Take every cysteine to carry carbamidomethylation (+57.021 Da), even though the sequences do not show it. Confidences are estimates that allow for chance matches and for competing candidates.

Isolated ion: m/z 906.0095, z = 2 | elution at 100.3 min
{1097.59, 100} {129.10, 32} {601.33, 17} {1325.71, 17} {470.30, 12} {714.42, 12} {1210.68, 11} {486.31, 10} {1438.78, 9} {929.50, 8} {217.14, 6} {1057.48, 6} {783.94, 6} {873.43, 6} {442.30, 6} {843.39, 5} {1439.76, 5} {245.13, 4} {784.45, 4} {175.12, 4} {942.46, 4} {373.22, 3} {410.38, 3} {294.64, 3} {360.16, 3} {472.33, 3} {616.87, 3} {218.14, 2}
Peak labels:
ion	m/z
y1 +R	175.12
y8	929.50
y10 +PA	1097.59
y11 +I	1210.68
y12 +D	1325.71
y13 +I	1438.78
y14(2+) +K	783.94
b2 +MI	245.13
b3 +K	373.22
b4 +I	486.31
b5 +D	601.33
b6 +I	714.42
a2	217.14
internal IKID	470.30
Peptide candidates:
* MIKIDIPAPNVTITER: good
Molecular formula: C80H139N21O24S
Matched intensity: 72%
Backbone bonds with an ion: 7 of 15
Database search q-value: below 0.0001
Protein match: Excinuclease (BATR1942_14240, A0ABM5M0R0)

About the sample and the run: Taxonomy: Bacillus atrophaeus ATCC 9372. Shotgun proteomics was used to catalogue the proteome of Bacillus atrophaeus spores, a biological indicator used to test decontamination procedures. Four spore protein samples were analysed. Sample conditions: strain: ATCC 9372; material: spores; extract: SDS-PAGE single band, trypsin digest. The protease used was trypsin. The mass spectrometer was Q Exactive HF.